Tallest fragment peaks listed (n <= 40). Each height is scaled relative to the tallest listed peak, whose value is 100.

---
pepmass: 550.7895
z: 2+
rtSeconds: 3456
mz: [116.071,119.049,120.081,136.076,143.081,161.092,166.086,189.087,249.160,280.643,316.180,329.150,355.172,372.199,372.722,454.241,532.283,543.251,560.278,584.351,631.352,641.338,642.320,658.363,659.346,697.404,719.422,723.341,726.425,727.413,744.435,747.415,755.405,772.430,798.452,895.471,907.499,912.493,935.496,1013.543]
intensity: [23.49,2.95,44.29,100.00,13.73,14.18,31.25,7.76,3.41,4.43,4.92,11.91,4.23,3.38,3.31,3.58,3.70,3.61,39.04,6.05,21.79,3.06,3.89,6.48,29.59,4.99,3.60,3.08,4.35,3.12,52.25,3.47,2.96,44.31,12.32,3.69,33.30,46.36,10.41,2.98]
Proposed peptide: STNTRVLYF 99%
PTMs: none
Theoretical neutral mass: 1099.5662 Da
Precursor error: -1.6 ppm
Intensity explained: 86%
Backbone bonds with an ion: 8 of 8
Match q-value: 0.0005
Species: Homo sapiens
Neutral mass: 1099.564 Da
Order taken from the database: none
Annotated peaks: imm(F) at 120.081 | imm(Y) at 136.076 | a(2) at 161.092 | y(1) at 166.086 | b(2) at 189.087 | b(5)++ at 280.643 | y(2) at 329.150 | int. NTR at 372.199 | a(5) at 532.283 | b(5)-NH3 at 543.251 | b(5) at 560.278 | a(6) at 631.352 | b(6)-H2O at 641.338 | b(6)-NH3 at 642.320 | b(6) at 659.346 | y(5) at 697.404 | a(7) at 744.435 | b(7)-NH3 at 755.405 | b(7) at 772.430 | y(6) at 798.452 | y(7)-NH3 at 895.471 | a(8) at 907.499 | y(7) at 912.493 | b(8) at 935.496 | y(8) at 1013.543

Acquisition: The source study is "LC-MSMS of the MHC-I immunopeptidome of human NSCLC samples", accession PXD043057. The analysed material came from Homo sapiens. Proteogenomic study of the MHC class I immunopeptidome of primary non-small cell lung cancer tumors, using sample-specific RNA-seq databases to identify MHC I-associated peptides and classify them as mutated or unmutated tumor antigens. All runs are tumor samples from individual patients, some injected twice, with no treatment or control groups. The peptides were measured without protease digestion. MS/MS acquired on orbitrap.